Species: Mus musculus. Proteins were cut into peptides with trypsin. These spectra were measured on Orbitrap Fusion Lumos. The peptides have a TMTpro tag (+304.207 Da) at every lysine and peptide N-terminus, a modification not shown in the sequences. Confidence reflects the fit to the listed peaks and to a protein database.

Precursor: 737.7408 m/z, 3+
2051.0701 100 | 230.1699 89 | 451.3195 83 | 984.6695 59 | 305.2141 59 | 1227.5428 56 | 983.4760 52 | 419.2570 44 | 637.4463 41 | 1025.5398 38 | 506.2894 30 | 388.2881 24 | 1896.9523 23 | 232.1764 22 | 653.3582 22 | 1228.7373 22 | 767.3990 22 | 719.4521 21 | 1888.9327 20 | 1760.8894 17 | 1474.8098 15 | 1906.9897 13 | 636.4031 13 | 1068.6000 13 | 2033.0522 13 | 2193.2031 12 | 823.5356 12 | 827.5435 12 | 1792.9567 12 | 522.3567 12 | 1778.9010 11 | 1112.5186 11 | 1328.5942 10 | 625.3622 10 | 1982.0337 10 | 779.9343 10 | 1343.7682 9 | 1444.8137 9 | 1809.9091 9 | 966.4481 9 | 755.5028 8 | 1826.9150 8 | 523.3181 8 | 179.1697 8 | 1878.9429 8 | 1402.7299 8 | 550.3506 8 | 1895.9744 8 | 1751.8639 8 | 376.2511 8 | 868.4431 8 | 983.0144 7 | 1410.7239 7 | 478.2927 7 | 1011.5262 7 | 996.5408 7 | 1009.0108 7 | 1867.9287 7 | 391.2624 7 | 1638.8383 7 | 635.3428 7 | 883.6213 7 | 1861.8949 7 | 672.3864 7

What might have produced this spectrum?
{"NSFNTDEDTKK": "confident, 99%"}

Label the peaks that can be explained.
[(451.3195, "y1"), (984.6695, "y3"), (305.2141, "tag ion"), (1227.5428, "b8"), (983.4760, "b6"), (419.2570, "b1"), (506.2894, "b2"), (653.3582, "b3"), (1228.7373, "y5"), (767.3990, "b4"), (1760.8894, "b10"), (1792.9567, "y10"), (1112.5186, "b7"), (1328.5942, "b9"), (625.3622, "a3"), (779.9343, "y8^2"), (1343.7682, "y6"), (1444.8137, "y7"), (966.4481, "b6-17"), (550.3506, "y4^2"), (868.4431, "b5"), (478.2927, "a2"), (391.2624, "a1"), (635.3428, "b3-18"), (883.6213, "y2"), (672.3864, "y6^2")]

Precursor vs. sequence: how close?
The mass error is +0.2 ppm, as the calculated m/z is 737.7406.

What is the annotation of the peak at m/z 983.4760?
The peak at m/z 983.4760 comes from b6, that is, the first 6 residues (NSFNTD), charge 1+.

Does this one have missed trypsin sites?
Count: 1. Location: after K10.